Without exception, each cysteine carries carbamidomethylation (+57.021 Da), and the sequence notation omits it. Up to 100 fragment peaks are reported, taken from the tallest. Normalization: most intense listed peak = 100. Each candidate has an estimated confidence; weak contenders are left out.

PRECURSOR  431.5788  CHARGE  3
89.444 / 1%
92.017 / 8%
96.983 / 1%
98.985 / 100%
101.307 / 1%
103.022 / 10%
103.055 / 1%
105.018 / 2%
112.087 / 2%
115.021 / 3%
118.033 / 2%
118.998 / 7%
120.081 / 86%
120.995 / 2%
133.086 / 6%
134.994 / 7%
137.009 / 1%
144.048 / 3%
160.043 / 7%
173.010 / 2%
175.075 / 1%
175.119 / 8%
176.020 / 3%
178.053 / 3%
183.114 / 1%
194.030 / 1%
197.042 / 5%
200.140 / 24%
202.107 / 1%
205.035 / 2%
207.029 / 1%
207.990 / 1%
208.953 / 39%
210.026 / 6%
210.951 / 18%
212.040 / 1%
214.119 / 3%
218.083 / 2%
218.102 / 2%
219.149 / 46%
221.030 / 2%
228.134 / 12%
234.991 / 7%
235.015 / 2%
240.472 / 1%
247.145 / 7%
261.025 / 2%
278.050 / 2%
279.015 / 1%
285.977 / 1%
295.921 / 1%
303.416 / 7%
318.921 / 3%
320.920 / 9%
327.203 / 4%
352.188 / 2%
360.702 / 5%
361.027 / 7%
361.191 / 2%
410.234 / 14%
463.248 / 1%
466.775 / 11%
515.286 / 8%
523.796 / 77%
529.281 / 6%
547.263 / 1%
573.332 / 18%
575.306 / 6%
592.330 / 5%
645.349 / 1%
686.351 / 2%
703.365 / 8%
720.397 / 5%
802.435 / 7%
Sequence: FVNIVQGFGRR 0.99
PTMs: none
Formula: C59H93N19O14
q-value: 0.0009
Source protein: Ubiquitin-like domain-containing protein (Dvir\GJ22957, B4LWJ4)
Position in protein: 114-124
Organism: Drosophila virilis
Precursor neutral mass: 1291.715 Da
Annotated peaks: [(120.081, "F immonium"), (523.796, "y9++"), (219.149, "a2+"), (200.140, "internal NI-CO"), (573.332, "b5+"), (410.234, "y7++"), (228.134, "internal NI"), (466.775, "y8++"), (175.119, "y1+"), (515.286, "y9-NH3++"), (703.365, "y6-NH3+"), (802.435, "y7-NH3+"), (247.145, "b2+"), (575.306, "y5-NH3+"), (720.397, "y6+"), (592.330, "y5+"), (360.702, "y6++"), (327.203, "internal VNI"), (214.119, "internal VN"), (361.191, "b3+"), (352.188, "y6-NH3++"), (112.087, "R-NH3 immonium")]

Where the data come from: Species of origin: Drosophila virilis. Sample conditions: treatment: FLAG-only control pull-down; extract: anti-FLAG affinity purification, on-bead tryptic digest. Digestion of the proteins employed trypsin. Acquisition details: instrument Q Exactive HF, fragmentation HCD.